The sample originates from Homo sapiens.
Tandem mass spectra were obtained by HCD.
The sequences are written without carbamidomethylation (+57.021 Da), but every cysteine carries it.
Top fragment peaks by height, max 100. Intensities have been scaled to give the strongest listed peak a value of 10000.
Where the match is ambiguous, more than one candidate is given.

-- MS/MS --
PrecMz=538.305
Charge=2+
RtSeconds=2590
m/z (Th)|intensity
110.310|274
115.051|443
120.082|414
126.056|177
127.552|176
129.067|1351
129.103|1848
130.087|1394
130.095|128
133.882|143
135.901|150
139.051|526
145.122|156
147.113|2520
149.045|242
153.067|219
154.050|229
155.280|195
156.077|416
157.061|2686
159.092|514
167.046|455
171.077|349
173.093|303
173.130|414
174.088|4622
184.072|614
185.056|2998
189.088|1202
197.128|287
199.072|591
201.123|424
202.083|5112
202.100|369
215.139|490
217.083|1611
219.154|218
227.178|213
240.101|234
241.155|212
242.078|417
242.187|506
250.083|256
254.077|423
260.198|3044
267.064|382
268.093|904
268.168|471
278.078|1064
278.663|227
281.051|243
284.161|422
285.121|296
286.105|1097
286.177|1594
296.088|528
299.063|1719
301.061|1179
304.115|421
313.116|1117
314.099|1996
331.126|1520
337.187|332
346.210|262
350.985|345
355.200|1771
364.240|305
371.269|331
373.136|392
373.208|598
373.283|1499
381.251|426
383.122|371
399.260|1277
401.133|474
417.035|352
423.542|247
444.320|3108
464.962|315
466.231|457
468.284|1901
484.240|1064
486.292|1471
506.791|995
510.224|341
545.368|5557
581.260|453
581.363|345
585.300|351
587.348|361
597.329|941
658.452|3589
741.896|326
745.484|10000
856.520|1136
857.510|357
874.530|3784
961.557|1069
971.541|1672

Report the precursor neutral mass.
1074.595 Da, found by subtracting 1.00728 from the m/z and multiplying the difference by 2.

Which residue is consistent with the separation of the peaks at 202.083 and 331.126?
gap=129.043; residue=glutamate (E); residue mass=129.043

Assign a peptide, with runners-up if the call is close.
NSESLTALLK
ID confidence: very high

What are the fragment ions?
147.11 is y(1)+, 260.20 is y(2)+, 373.28 is y(3)+, 444.32 is y(4)+, 545.37 is y(5)+, 658.45 is y(6)+, 745.48 is y(7)+, 874.53 is y(8)+, 961.56 is y(9)+, 202.08 is b(2)+, 331.13 is b(3)+, 129.10 is y(1)-H2O+, 130.09 is y(1)-NH3+, 242.19 is y(2)-H2O+, 364.24 is y(7)-H2O++, 856.52 is y(8)-H2O+, 184.07 is b(2)-H2O+, 185.06 is b(2)-NH3+, 313.12 is b(3)-H2O+, 314.10 is b(3)-NH3+, 401.13 is b(4)-NH3+, 174.09 is a(2)+, 173.09 is internal-TA, 173.13 is internal-SL-CO, 189.09 is internal-SE-CO, 197.13 is internal-LT-H2O, 199.07 is internal-SE-H2O, 201.12 is internal-SL, 215.14 is internal-LT, 217.08 is internal-SE, 227.18 is internal-LL, 268.17 is internal-LTA-H2O, 286.11 is internal-SES-H2O, 286.18 is internal-LTA, 304.12 is internal-SES, 373.21 is internal-SLTA, 399.26 is internal-LTAL